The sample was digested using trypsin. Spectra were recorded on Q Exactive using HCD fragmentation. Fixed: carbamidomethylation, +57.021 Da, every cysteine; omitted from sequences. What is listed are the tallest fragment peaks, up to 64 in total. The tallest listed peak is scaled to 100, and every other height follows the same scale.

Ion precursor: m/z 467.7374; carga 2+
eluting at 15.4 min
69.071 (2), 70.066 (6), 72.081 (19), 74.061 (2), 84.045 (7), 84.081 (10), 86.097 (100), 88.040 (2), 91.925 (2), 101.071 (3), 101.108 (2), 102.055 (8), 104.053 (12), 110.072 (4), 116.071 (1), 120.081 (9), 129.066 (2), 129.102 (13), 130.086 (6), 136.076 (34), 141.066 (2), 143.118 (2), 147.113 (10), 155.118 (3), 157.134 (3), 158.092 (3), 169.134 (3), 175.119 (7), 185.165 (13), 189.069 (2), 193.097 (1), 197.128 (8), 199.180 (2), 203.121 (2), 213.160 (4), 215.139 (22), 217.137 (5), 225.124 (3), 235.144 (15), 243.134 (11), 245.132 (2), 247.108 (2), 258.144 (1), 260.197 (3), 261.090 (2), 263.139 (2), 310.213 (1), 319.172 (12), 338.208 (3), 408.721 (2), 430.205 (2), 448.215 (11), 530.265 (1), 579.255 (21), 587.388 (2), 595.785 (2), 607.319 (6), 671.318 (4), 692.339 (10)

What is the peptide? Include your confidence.
ELIMEGSR (high, 99%)

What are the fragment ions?
imm. E-H2O at 84.045, imm. L/I at 86.097, a1 at 102.055, imm. M at 104.053, y1-NH3 at 158.092, y1 at 175.119, a2 at 215.139, internal-IM-CO at 217.137, b2-H2O at 225.124, b2 at 243.134, internal-IM at 245.132, internal-ME at 261.090, y3 at 319.172, b3-H2O at 338.208, y4-H2O at 430.205, y4 at 448.215, y5 at 579.255, y6 at 692.339

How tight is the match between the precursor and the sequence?
theoretical_mz=467.7368; error=+1.4 ppm.